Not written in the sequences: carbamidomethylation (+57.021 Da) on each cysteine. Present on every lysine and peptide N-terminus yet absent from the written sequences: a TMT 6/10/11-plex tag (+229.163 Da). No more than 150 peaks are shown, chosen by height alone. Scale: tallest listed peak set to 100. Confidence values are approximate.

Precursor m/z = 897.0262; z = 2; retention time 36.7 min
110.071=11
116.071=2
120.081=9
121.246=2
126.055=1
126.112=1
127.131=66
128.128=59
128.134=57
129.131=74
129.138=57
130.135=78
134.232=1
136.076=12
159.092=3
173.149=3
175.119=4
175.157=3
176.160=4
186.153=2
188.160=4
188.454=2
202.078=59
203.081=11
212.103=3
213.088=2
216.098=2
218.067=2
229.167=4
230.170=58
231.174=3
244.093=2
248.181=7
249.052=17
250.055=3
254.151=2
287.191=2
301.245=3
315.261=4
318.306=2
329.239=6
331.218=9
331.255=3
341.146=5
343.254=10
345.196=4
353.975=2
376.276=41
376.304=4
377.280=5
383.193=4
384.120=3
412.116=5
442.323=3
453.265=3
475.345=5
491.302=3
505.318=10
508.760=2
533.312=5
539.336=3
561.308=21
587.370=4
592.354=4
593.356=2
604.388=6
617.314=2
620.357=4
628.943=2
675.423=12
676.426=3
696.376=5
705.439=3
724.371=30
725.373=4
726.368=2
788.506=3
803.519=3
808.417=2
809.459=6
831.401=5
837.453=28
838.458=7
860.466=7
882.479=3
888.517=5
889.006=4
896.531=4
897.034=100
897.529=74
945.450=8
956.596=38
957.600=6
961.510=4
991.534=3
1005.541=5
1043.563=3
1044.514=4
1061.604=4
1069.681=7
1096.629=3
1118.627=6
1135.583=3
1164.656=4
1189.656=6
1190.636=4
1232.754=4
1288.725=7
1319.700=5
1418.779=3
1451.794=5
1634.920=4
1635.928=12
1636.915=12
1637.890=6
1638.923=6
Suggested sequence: TTEYLPAIAVEK, probability 99%
PTMs: only the fixed ones | Molecular formula: C77[13C]8H139N15[15N]2O24 | Intensity explained: 57% | Measured neutral mass: 1792.038 Da | Residues whose order the peaks leave open: T2-E3, P6-A7
Fragment matches:
- 130.135: tag reporter
- 129.131: tag reporter
- 127.131: tag reporter
- 128.128: tag reporter
- 230.170: cleaved tag
- 128.134: tag reporter
- 129.138: tag reporter
- 376.276: y1
- 956.596: y7
- 724.371: b4
- 837.453: b5
- 561.308: b3
- 675.423: y4
- 136.076: immonium Y
- 505.318: y2
- 331.218: b1
- 1288.725: b10
- 838.458: b5 M+1
- 1069.681: y8
- 604.388: y3
- 1189.656: b9
- 809.459: a5
- 1118.627: b8
- 957.600: y7 M+1
- 696.376: a4
- 377.280: y1 M+1
- 1005.541: b7
- 888.517: parent-NH3++
- 533.312: a3
- 1232.754: y9
- 725.373: b4 M+1
- 231.174: cleaved tag M+1
- 788.506: y5
- 676.426: y4 M+1

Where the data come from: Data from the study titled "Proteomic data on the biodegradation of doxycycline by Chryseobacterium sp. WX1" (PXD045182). Species: Chryseobacterium sp. P567. Protein digestion was performed with trypsin. Measured on Orbitrap Exploris 480 (HCD).